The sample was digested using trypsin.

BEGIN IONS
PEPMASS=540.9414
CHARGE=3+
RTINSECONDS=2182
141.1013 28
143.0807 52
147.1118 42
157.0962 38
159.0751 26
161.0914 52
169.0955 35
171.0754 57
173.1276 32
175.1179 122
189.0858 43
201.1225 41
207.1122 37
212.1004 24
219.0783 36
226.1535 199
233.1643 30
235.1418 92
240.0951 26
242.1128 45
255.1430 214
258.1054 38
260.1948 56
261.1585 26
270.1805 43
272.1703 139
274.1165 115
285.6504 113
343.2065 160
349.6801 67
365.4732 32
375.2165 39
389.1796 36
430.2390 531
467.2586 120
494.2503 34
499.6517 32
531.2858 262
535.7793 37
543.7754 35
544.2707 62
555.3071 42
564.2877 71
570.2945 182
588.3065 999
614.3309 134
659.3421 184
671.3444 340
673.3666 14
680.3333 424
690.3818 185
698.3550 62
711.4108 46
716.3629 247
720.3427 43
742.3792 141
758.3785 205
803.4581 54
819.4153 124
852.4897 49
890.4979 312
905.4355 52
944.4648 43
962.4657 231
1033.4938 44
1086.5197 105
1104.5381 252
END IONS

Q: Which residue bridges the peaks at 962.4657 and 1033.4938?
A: The difference is 71.0281, which corresponds to alanine (A), residue mass 71.0371.

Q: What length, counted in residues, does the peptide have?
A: Residue count: 17.

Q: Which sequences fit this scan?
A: GSFPKPSGFGAGTSAPR
Certainty: confident

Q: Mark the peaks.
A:
m/z 588.31: y6
m/z 430.24: y4
m/z 531.29: y5
m/z 1104.54: y12
m/z 716.36: y8
m/z 962.47: b10
m/z 255.14: y2-NH3
m/z 758.38: b8
m/z 226.15: internal PK
m/z 659.34: y7
m/z 570.29: y6-H2O
m/z 343.21: y3
m/z 272.17: y2
m/z 614.33: b6
m/z 175.12: y1
m/z 467.26: internal PKPSG
m/z 274.12: b3-H2O
m/z 285.65: y6-H2O^2
m/z 1086.52: y12-H2O
m/z 349.68: y8-H2O^2
m/z 698.36: y8-H2O
m/z 171.08: internal TS-H2O
m/z 161.09: internal TS-CO
m/z 242.11: internal PSG
m/z 1033.49: b11
m/z 944.46: b10-H2O
m/z 189.09: internal TS
m/z 207.11: y4-NH3^2
m/z 389.18: b4
m/z 169.10: internal AP
m/z 141.10: internal AP-CO
m/z 159.08: internal GT

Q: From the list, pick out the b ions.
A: b4, b6, b8, b10 and b11.